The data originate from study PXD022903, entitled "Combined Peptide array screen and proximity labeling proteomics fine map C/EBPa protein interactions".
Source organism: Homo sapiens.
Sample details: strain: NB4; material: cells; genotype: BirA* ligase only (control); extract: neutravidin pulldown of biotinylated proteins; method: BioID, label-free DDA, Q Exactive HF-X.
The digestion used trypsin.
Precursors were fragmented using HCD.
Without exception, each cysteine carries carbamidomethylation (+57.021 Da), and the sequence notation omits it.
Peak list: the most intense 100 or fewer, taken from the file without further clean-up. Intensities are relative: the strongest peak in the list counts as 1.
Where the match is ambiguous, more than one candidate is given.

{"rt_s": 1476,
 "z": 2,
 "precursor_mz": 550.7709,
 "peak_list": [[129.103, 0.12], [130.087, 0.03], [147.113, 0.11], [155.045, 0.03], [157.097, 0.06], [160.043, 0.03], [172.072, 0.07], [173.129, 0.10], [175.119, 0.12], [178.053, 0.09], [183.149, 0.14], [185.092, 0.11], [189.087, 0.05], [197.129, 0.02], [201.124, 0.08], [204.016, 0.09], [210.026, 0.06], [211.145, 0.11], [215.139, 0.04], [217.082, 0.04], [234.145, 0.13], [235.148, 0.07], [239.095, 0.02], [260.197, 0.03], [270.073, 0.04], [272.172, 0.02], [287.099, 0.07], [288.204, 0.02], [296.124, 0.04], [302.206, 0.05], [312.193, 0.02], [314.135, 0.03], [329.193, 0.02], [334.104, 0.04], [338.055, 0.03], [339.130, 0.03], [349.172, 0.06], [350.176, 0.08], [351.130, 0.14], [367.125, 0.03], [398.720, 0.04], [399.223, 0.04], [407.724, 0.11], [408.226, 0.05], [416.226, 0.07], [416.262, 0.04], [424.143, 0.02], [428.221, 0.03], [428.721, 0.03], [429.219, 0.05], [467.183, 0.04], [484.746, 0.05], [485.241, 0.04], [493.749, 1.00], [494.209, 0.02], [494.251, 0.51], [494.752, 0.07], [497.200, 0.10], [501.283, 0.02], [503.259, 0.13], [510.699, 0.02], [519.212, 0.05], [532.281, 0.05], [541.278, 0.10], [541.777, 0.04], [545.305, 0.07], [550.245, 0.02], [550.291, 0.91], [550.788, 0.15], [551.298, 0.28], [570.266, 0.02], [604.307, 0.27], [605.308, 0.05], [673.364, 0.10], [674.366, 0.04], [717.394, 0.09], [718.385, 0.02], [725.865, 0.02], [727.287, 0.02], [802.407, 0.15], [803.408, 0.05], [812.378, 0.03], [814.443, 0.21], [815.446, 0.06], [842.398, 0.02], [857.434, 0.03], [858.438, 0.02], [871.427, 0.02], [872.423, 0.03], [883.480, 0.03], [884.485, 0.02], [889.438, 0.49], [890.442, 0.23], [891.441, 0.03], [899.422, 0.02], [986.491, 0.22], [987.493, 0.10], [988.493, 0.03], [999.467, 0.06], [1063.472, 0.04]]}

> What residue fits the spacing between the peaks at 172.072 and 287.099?
Subtraction gives 115.027, which matches the residue mass of aspartate (D) (115.027).

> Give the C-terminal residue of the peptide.
It is arginine (R).

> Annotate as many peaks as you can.
ion	m/z
y1	175.119
y3	329.193
y4	416.226
y5	503.259
y6	604.307
y7	717.394
y8	814.443
y8(2+)	407.724
b2	172.072
b3	287.099
y8-H2O(2+)	398.720
b2-NH3	155.045
b3-NH3	270.073
b4-NH3	367.125
PLT internal	312.193
PLTS internal	399.223
y8(2+)+i	408.226
y6+i	605.308
y8+i	815.446

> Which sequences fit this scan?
{"GNDPLTSSPGR": 0.98}
Probable co-eluting peptide: IPSEQEQLR (2+), giving b2 211.145, y2 288.204, y3 416.262, y4 545.305, y5 673.364, y6 802.407, b7 812.378, y7 889.438, y8 986.491